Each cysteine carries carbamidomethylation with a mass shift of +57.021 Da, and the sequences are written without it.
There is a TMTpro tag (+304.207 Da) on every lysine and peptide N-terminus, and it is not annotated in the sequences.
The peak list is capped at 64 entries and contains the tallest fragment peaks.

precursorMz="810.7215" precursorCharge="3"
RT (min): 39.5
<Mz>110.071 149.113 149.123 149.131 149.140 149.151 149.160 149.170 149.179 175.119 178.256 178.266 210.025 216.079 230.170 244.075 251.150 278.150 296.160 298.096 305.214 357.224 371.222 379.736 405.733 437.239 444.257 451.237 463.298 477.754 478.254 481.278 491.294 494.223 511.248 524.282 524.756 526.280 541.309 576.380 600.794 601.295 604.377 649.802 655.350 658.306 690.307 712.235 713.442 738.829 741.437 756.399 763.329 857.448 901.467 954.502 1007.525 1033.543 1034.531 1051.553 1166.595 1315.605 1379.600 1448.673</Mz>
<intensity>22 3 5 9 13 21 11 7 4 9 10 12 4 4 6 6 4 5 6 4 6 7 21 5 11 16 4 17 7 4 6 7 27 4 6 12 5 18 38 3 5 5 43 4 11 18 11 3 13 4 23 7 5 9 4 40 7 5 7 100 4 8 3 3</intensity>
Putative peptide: WLHCM(+15.99)TDDPPTTNPPTAR, 0.99
Modifications: oxidation on M5
Chemical formula: C98[13C]7H161N27[15N]2O33S2
Calculated monoisotopic mass: 2429.1429 Da
Error: -0.1 ppm
Intensity explained: 69%
Cleavages seen: 13 of 17
Species: Mus musculus
Precursor neutral mass: 2429.143 Da
Order not fixed by the main ion series: T6-D8, P15-A17
Peak annotations:
mz,ion
175.119,y1
444.257,y4
541.309,y5
655.350,y6
756.399,y7
857.448,y8
954.502,y9
477.754,y9++
1051.553,y10
526.280,y10++
491.294,b1
604.377,b2
741.437,b3
371.222,b3++
901.467,b4
451.237,b4++
524.756,b5++
1379.600,b8
690.307,b8++
738.829,b9++
524.282,y5-NH3
1033.543,y10-H2O
1034.531,y10-NH3
1315.605,b8-CH4SO
463.298,a1
576.380,a2
713.442,a3
251.150,int. LH
278.150,int. PPT-H2O
296.160,int. PPT
298.096,int. HC
511.248,int. PPTTN
110.071,H immonium
305.214,intact tag

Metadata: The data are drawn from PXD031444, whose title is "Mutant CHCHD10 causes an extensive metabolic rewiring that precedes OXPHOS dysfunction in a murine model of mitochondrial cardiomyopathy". Biological source: Mus musculus. Recorded for this sample: material: heart. The digesting enzyme was trypsin. Acquisition details: instrument Orbitrap Fusion Lumos, fragmentation HCD.